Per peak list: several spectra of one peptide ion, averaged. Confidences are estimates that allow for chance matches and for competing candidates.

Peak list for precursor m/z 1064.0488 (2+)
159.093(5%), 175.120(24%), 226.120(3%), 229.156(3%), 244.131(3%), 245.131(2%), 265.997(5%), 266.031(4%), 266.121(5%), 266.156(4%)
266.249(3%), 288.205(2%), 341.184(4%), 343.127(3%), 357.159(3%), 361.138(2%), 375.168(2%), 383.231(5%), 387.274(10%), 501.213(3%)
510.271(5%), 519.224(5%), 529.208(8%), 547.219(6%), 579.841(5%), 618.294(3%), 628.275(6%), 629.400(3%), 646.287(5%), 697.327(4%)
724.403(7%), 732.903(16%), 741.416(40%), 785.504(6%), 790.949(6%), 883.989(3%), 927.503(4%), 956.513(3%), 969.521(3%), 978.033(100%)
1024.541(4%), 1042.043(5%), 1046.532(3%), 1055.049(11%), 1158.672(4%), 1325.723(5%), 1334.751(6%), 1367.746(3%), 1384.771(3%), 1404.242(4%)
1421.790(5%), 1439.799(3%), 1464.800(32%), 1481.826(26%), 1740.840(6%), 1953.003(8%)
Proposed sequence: GDTSWVPPEMIERIEVLR
Confidence: 0.99
Elemental formula: C94H151N25O29S
Share of listed intensity explained: 81%
Cleavages seen: 12 of 17
Protein: Ferrienterobactin receptor (fepA, P05825)
Taxon: Escherichia coli
Annotated peaks: 159.093 (immonium W) | 175.120 (y(1)) | 245.131 (int. MI) | 288.205 (y(2)) | 343.127 (b(4)-H2O) | 357.159 (int. TSW-H2O) | 361.138 (b(4)) | 375.168 (int. TSW) | 387.274 (y(3)) | 519.224 (a(5)) | 529.208 (b(5)-H2O) | 547.219 (b(5)) | 579.841 (y(9) 2+) | 618.294 (a(6)) | 628.275 (b(6)-H2O) | 629.400 (y(5)) | 646.287 (b(6)) | 697.327 (int. PPEMIE) | 732.903 (y(12)-NH3 2+) | 741.416 (y(12) 2+) | 785.504 (y(6)) | 790.949 (y(13) 2+) | 883.989 (y(14) 2+) | 927.503 (y(15) 2+) | 969.521 (y(16)-NH3 2+) | 978.033 (y(16) 2+) | 1055.049 (precursor-H2O 2+) | 1158.672 (y(9)) | 1367.746 (y(11)-NH3) | 1384.771 (y(11)) | 1464.800 (y(12)-NH3) | 1481.826 (y(12)) | 1740.840 (b(15)) | 1953.003 (b(17))

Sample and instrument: This sample is of Escherichia coli origin. MS2 fragmentation method: HCD.